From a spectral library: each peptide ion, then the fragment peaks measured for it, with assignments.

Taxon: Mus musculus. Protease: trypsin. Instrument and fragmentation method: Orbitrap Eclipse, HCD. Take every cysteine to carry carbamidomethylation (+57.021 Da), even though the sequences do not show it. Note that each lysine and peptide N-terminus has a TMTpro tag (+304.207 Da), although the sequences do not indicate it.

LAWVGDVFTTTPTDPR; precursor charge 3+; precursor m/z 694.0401
114.264 2
120.081 13 immonium F
122.964 2
125.756 2
136.076 9
151.070 2
159.092 5 immonium W
174.055 3
175.119 12 y1
181.602 35
185.092 4
188.945 2
193.097 3
225.355 2
249.125 3 internal-FT
255.145 7 y2-NH3
272.124 6 internal-VGD
272.172 100 y2
305.214 4 cleaved tag
338.212 4
366.323 3
390.304 5 a1
418.298 11 b1
433.274 5
461.151 3
488.333 3
489.335 32 b2
546.357 10
585.298 6 y5
624.659 3
645.425 16
647.419 6 a3
675.414 45 b3
758.510 3
774.484 7 b4
787.396 7 y7
815.530 5
888.438 5 y8
946.532 40 b6
1035.511 6 y9
1045.599 8 b7
1306.628 3 y12
1693.259 4
1950.681 4
Confidence: high, 99%